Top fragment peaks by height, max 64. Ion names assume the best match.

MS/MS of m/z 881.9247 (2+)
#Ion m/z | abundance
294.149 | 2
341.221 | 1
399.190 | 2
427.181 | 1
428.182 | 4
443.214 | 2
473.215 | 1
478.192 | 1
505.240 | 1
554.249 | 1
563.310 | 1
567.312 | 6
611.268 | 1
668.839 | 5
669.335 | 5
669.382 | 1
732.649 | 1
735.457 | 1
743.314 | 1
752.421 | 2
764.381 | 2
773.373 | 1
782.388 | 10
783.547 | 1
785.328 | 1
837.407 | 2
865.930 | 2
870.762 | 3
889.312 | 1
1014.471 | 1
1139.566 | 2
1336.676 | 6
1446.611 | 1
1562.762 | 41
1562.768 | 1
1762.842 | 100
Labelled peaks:
y3 341.22
b4 427.18
y5 567.31
y13++ 668.84
y13++ iso1 669.34
y7 752.42
y15-NH3++ 773.37
y16-H2O++ 837.41
y13 1336.68
y15 1562.77
precursor 1762.84
Proposed peptide: AEPEPTEGAEGKPEPPK 0.90
Modified residues: none | Formula: C76H119N19O29 | Monoisotopic mass: 1761.8421 Da | Error: -4.1 ppm | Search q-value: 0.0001 | Protein's organism: Bos taurus | Neutral mass: 1761.835 Da

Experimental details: organism=Bos taurus. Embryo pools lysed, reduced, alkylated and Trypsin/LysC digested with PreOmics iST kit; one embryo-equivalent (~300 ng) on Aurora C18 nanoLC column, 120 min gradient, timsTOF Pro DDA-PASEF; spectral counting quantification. Digested with trypsin. Spectra from timsTOF Pro.